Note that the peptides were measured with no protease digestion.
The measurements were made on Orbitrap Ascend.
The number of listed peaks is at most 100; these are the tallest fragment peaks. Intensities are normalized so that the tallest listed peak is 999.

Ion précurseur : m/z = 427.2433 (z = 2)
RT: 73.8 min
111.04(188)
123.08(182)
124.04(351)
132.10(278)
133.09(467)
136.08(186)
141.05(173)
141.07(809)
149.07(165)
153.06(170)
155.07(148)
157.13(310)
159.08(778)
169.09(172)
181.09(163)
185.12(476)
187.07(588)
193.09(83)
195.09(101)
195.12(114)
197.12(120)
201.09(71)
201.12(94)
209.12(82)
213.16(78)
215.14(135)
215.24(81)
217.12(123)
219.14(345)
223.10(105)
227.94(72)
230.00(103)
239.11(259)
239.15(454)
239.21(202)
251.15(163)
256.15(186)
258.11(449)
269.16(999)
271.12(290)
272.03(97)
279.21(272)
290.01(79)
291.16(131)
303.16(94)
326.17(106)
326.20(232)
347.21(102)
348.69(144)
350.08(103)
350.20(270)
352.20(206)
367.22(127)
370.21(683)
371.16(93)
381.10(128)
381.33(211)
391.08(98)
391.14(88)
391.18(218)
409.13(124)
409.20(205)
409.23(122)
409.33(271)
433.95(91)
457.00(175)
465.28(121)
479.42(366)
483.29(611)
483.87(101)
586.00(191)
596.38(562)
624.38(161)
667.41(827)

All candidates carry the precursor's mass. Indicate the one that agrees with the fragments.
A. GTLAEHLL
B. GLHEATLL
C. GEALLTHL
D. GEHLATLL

C

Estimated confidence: confident, 99%
What each peak is:
y1	132.10
a2	159.08
b2	187.07
y2-18	251.15
b3	258.11
y2	269.16
y3-18	352.20
y3	370.21
y4-18	465.28
y4	483.29
y5	596.38
y6	667.41